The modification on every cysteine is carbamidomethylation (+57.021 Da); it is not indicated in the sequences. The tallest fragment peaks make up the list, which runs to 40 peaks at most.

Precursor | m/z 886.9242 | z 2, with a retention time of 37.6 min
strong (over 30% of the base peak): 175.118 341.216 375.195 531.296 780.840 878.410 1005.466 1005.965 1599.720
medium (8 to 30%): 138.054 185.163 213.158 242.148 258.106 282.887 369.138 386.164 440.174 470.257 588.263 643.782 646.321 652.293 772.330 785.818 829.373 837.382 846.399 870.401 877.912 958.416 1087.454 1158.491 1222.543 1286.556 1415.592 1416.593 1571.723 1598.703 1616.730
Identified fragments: 175.118 y1 | 185.163 a2 | 213.158 b2 | 242.148 internal LQ | 258.106 internal QE | 341.216 b3 | 375.195 y3 | 386.164 internal QEQ | 470.257 b4 | 531.296 y4 | 588.263 y10^2+ | 643.782 y11-NH3^2+ | 646.321 y5 | 652.293 y11^2+ | 772.330 y13-NH3^2+ | 780.840 y13^2+ | 829.373 y7-NH3 | 837.382 y14^2+ | 846.399 y7 | 877.912 precursor-H2O^2+ | 878.410 precursor-NH3^2+ | 958.416 y8-NH3 | 1087.454 y9-NH3 | 1158.491 y10-NH3 | 1286.556 y11-NH3 | 1415.592 y12-NH3 | 1416.593 y12-NH3 isotope | 1598.703 b14 | 1599.720 b14 isotope
Match: VLQEQAEEAEDRAER
How sure: confident, 99%
Also possible: -
Modified residues: none
Monoisotopic mass: 1771.8337 Da
Precursor mass error: +0.1 ppm
Share of listed intensity explained: 80%
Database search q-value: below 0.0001
Protein match: Tropomyosin alpha-3 chain-like (LOC115581997, A0A671UX99)
Position in protein: 17-31
Species: Sparus aurata
Observed mass: 1771.834 Da
Residues whose order the peaks leave open: A6-E8, A9-E10, A13-E14

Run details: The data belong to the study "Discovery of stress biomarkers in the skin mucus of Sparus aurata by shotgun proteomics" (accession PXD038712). Origin (species): Sparus aurata. Experimental condition: material: skin mucus; treatment: hypoxia. Proteins were proteolysed with trypsin. For these measurements the instrument was Q Exactive.